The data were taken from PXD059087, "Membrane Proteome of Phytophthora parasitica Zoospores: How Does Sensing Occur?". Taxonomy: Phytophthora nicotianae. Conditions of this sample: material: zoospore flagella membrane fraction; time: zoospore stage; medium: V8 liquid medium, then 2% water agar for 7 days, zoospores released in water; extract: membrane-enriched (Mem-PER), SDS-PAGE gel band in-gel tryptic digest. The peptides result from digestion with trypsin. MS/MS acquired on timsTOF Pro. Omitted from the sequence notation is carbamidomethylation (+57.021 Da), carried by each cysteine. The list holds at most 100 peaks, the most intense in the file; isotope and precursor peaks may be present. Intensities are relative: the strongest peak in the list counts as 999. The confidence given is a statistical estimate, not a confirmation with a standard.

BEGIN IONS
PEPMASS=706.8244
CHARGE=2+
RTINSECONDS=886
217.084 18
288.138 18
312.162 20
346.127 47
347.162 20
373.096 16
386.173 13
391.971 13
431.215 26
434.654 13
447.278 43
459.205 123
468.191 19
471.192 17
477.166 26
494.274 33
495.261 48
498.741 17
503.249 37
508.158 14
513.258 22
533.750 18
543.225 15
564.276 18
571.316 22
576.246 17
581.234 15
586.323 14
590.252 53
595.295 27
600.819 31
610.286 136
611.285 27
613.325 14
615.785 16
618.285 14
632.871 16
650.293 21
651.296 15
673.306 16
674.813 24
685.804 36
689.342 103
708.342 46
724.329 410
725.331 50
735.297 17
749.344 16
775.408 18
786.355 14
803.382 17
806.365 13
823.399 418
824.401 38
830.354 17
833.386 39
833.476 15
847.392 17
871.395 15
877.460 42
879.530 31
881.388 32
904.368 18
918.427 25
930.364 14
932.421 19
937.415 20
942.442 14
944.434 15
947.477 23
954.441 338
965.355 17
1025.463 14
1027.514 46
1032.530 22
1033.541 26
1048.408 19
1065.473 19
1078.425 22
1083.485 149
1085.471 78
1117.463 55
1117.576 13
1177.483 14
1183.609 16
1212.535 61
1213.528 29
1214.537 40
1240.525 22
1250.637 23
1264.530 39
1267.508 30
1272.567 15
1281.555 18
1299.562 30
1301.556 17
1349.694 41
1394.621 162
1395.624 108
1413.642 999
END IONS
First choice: LSEEMVNDGYQK
How sure: 99%
PTMs: none; Elemental formula: C59H93N15O23S; Theoretical neutral mass: 1411.6289 Da; Precursor mass error: +3.8 ppm; Explained intensity: 38%; Backbone bonds with an ion: 8 of 11; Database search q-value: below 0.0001; Precursor neutral mass: 1411.634 Da
Fragment assignments: 495.261 y4, 610.286 y5, 724.329 y6, 823.399 y7, 954.441 y8, 1083.485 y9, 1212.535 y10, 1299.562 y11, 590.252 b5, 806.365 y7-NH3, 937.415 y8-NH3, 1065.473 y9-H2O, 1281.555 y11-H2O, 346.127 internal SEE, 477.166 internal SEEM, 611.285 y5 isotope, 725.331 y6 isotope, 824.401 y7 isotope, 1213.528 y10 isotope, 1214.537 y10 2nd isotope